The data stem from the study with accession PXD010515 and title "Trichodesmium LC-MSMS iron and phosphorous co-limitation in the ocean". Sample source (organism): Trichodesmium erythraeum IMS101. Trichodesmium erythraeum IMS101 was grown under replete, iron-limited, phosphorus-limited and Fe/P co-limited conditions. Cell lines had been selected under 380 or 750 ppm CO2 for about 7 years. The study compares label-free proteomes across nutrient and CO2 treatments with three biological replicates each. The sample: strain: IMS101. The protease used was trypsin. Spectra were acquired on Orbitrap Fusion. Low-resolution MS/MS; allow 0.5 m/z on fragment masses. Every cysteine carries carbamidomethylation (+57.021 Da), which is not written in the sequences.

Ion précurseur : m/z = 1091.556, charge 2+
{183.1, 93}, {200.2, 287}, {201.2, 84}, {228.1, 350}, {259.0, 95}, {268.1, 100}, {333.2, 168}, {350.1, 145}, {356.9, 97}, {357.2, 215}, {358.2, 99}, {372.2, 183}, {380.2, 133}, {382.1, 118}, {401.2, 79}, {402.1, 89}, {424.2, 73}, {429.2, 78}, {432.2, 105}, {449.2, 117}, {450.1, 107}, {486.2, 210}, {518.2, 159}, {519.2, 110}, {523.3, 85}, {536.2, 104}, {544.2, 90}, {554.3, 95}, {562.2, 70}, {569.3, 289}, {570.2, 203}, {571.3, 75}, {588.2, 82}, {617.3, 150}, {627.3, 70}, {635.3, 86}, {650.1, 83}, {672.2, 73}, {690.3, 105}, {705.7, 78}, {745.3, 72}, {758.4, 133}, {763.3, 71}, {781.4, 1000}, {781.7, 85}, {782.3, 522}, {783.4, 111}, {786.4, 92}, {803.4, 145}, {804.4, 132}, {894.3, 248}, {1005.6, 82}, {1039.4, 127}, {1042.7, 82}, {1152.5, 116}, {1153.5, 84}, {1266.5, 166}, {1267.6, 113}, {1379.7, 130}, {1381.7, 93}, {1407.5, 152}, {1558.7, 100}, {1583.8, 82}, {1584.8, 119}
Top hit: NLEELGFIDEQIPDHVSVK (very strong)
Molecular formula: C97H152N24O33
Monoisotopic mass: 2181.0954 Da
Intensity explained: 42%
Cleavages seen: 11 of 18
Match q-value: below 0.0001
From protein: Carbamoyl phosphate synthase large chain (carB, Q110M4)
Position in protein: 878-896
Taxon: Trichodesmium erythraeum
Observed mass: 2181.097 Da
Order not fixed by the main ion series: N1-L2, G6-F7, D9-Q11, P13-D14, S17-K19
Annotation: 200.2 [a2]; 228.1 [b2]; 333.2 [y3]; 357.2 [b3]; 432.2 [y4]; 486.2 [b4]; 569.3 [y5]; 690.3 [y12++]; 763.3 [y7-H2O]; 781.4 [y7]; 786.4 [b7-NH3]; 803.4 [b7]; 894.3 [y8]; 1266.5 [y11]; 1267.6 [y11 M+1]; 1379.7 [y12]; 1583.8 [y14]